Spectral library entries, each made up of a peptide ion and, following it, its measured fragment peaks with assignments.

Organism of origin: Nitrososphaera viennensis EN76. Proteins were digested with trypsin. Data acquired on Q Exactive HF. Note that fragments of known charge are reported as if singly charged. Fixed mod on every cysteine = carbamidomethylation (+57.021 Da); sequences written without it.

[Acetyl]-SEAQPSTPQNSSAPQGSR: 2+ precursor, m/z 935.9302
129.066,1 130.050,5 [b_1] 167.082,1 175.119,2 [y_1] 183.076,2 199.071,1
200.103,4 [int AQ] 226.118,2 [int QP] 241.082,23 [b_2-H2O] 259.093,21 [b_2] 268.129,6 [int PST-H2O] 286.140,2 [int PST]
302.135,3 [a_3] 311.135,4 [int EAQ-H2O] 312.119,1 [b_3-H2O] 319.173,3 [y_3] 329.145,4 [int EAQ] 330.130,31 [b_3]
340.162,1 [int PQN] 347.155,2 427.194,1 [int PQNS] 440.177,3 [b_4-H2O] 458.188,5 [b_4] 511.252,1 [int PSTPQ]
516.212,1 527.259,1 [y_5-NH3] 544.284,27 [y_5] 567.253,2 585.263,1 [int PQNSSA] 601.297,1
615.325,5 [y_6] 615.799,2 638.399,1 689.337,1 702.348,4 [y_7] 707.408,3
712.328,1 724.376,1 729.391,7 751.374,3 789.386,6 [y_8] 859.467,2
903.426,8 [y_9] 1031.490,2 [y_10] 1111.517,5 [y_11-NH3] 1128.540,72 [y_11] 1211.576,6 [y_12-H2O] 1229.587,5 [y_12]
1316.621,5 [y_13] 1377.651,2 1395.654,3 1395.667,2 [y_14-H2O] 1396.655,4 [y_14-NH3] 1413.673,100 [y_14]
1523.721,4 [y_15-H2O] 1541.734,1 [y_15]
Posterior probability: 99%

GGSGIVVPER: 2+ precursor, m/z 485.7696
70.066,22 [imm. P] 72.081,9 [imm. V] 74.061,5 84.045,9 [imm. E-H2O] 84.081,6 86.097,100 [imm. L/I]
87.056,3 [a_2] 101.071,3 126.055,5 129.102,8 130.086,4 136.076,23
141.102,6 147.113,7 154.050,10 158.092,3 [y_1-NH3] 169.097,4 171.076,12
175.119,31 [y_1] 183.113,7 185.165,15 189.087,50 211.108,5 213.159,6
217.082,85 228.134,12 233.128,4 241.093,10 [b_4-H2O] 259.104,7 [b_4] 288.203,7
294.146,5 322.197,3 326.182,8 330.165,20 344.192,13 [a_5] 354.177,6 [b_5-H2O]
372.188,4 [b_5] 384.188,6 [y_3-NH3] 401.214,23 [y_3] 416.261,16 439.229,7 443.261,3
457.210,6 500.282,22 [y_4] 524.246,8 526.309,4 527.293,6 544.319,67
599.350,61 [y_5] 623.293,18 626.359,3 639.273,12 641.304,6 643.388,96
710.309,20 712.433,7 [y_6] 724.337,4 739.444,3 742.351,14 756.471,68
769.455,8 [y_7] 807.362,35 839.369,3 856.392,7
Posterior probability: 99%

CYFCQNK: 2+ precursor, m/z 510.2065
72.081,9 74.061,6 84.045,9 [imm. Q-NH3] 84.081,23 [imm. K-NH3] 86.097,31 101.071,15 [imm. Q]
110.072,5 120.081,21 [imm. F] 126.055,5 129.102,44 [y_1-H2O] 130.086,13 [y_1-NH3] 133.043,32 [a_1]
136.076,25 [imm. Y] 143.118,60 147.113,25 [y_1] 155.034,6 156.065,14 156.077,8
169.133,26 171.113,10 173.128,6 187.144,67 197.128,5 204.086,6
205.097,8 215.139,8 226.118,8 233.091,5 244.129,6 [y_2-NH3] 247.107,5
251.085,7 261.156,14 [y_2] 278.095,4 279.080,24 289.096,7 296.106,100 [a_2]
308.106,11 310.176,15 324.101,17 [b_2] 337.150,5 371.203,8 [y_3-H2O] 372.187,12 [y_3-NH3]
389.214,7 [y_3] 421.208,11 471.169,10 [b_3] 532.217,5 [y_4-NH3] 536.191,7 549.244,26 [y_4]
580.219,5 637.240,5 676.235,7 679.286,5 [y_5-NH3] 689.235,6 696.312,62 [y_5]
750.266,5 768.278,40 782.347,8 786.288,61 803.324,12 804.298,62
804.313,36 859.376,12 [y_6] 974.401,17 1001.401,8
Posterior probability: 99%